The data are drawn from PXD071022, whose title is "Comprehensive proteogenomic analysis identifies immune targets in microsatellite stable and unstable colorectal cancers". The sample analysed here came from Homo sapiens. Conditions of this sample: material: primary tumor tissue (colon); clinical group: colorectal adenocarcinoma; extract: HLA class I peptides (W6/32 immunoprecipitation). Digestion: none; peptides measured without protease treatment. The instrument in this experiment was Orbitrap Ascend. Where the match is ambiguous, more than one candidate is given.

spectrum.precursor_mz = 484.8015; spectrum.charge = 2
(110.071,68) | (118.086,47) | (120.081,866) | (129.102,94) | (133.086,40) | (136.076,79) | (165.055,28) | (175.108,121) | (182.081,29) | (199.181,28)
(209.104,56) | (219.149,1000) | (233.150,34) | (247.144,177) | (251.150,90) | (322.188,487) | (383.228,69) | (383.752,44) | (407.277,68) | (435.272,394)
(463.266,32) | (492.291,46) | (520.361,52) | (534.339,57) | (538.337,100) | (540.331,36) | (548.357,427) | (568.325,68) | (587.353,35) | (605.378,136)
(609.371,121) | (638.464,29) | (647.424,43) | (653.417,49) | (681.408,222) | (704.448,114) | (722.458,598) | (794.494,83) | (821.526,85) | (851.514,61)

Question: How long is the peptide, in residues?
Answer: 9 residues long.

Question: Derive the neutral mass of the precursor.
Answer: M = (m/z − 1.00728) × 2 = 967.588 Da.

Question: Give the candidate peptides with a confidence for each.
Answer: FVIAHLLGV
Match probability: 99%

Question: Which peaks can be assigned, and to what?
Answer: y1 +V = 118.09; y2 +G = 175.11; y5 +HLL = 538.34; y6 +A = 609.37; y7 +I = 722.46; y8 +V = 821.53; b2 +FV = 247.14; b5 +IAH = 568.33; b6 +L = 681.41; b7 +L = 794.49; b8 +G = 851.51; a2 = 219.15; a5 = 540.33; a6 = 653.42; AH internal = 209.10; HL internal = 251.15; IAH internal = 322.19; IAHL internal = 435.27; imm H = 110.07; imm F = 120.08

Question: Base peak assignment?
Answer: The ion observed at m/z 219.149 is a2. It represents the first 2 residues (FV), charge 1+, minus CO.

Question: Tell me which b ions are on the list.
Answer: b2, b5, b6, b7 and b8.